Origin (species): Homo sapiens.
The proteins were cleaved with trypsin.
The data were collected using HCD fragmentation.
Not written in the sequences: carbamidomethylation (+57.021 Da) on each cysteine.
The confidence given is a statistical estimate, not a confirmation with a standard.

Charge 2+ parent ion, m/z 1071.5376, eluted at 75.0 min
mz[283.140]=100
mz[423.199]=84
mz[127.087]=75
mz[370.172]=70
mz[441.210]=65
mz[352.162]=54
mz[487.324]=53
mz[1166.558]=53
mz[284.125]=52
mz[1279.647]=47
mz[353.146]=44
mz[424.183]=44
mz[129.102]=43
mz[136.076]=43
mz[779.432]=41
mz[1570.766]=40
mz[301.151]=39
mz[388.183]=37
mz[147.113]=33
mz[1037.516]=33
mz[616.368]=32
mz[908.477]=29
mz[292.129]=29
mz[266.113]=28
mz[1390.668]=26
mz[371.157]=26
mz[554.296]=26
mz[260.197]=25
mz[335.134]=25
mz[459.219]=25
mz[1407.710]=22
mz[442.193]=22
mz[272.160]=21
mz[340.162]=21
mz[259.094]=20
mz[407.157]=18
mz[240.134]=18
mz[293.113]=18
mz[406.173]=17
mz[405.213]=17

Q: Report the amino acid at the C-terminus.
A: That is lysine (K).

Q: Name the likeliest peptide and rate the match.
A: {"(+43.01)-EKSAIYQLEEEYENLLK": "99%"}

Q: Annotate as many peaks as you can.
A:
m/z 129.102: y1-H2O
m/z 136.076: imm Y
m/z 147.113: y1
m/z 259.094: int. EE
m/z 260.197: y2
m/z 272.160: int. SAI
m/z 283.140: b2-H2O
m/z 284.125: b2-NH3
m/z 292.129: int. YQ
m/z 293.113: int. EY
m/z 301.151: b2
m/z 370.172: b3-H2O
m/z 371.157: b3-NH3
m/z 388.183: b3
m/z 405.213: int. IYQ
m/z 407.157: int. YEN
m/z 441.210: b4-H2O
m/z 442.193: b4-NH3
m/z 459.219: b4
m/z 487.324: y4
m/z 554.296: b5-H2O
m/z 616.368: y5
m/z 779.432: y6
m/z 908.477: y7
m/z 1037.516: y8
m/z 1166.558: y9
m/z 1279.647: y10
m/z 1390.668: y11-NH3
m/z 1407.710: y11
m/z 1570.766: y12

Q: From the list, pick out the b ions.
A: b2, b3 and b4.